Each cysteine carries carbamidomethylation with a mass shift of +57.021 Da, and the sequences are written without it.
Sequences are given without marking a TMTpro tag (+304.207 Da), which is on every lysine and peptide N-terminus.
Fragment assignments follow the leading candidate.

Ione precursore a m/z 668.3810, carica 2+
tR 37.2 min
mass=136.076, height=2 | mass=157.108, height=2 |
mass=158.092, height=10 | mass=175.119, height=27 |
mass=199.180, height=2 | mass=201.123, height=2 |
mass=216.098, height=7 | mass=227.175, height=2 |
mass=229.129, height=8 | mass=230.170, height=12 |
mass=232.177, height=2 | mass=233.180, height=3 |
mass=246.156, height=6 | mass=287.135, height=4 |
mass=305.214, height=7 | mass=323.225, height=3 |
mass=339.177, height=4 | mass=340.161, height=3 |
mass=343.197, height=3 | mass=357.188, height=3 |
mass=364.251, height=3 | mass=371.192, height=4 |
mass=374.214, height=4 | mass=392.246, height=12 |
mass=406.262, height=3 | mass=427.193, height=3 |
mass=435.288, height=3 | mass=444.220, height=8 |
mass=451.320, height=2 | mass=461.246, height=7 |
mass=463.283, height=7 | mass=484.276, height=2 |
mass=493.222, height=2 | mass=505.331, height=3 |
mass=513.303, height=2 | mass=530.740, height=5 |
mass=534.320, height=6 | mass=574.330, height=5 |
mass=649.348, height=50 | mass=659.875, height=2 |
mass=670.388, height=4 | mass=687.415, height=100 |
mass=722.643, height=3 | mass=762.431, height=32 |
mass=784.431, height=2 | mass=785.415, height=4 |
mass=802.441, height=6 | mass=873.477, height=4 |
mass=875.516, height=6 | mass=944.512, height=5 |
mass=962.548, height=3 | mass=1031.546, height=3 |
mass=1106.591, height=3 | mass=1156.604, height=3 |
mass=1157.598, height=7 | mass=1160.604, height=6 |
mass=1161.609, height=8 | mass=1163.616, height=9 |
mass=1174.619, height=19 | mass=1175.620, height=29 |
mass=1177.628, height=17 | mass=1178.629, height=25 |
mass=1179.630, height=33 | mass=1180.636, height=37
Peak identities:
  157.108 y1-18
  158.092 y1-17
  175.119 y1
  199.180 internal LI-28
  201.123 internal IS
  216.098 internal SQ
  227.175 internal LI
  229.129 y2-17
  246.156 y2
  287.135 internal SQA
  305.214 tag ion
  357.188 y3-17
  364.251 a1
  371.192 internal AADL
  374.214 y3
  392.246 b1
  435.288 a2
  444.220 y4-17
  461.246 y4
  463.283 b2
  534.320 b3
  574.330 y5
  649.348 b4
  670.388 y6-17
  687.415 y6
  762.431 b5
  784.431 y7-18
  785.415 y7-17
  802.441 y7
  873.477 y8
  875.516 b6
  944.512 y9
  962.548 b7
Putative peptide: SAADLISQAR
ID confidence: high, 99%
Next best: none
Mods: only the fixed ones | Mass error: -0.3 ppm | Matched intensity: 58% | Backbone bonds with an ion: 9 of 9 | Source protein: Dihydropyrimidinase-related protein 3 (Dpysl3, Q62952) | Position in protein: 259-268 | Organism: Rattus norvegicus | Measured neutral mass: 1334.747 Da

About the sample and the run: The material is from Rattus norvegicus. Conditions of this sample: material: whole brain. Proteins were subjected to digestion with trypsin. Instrument used: Orbitrap Fusion. Fragmentation used: HCD.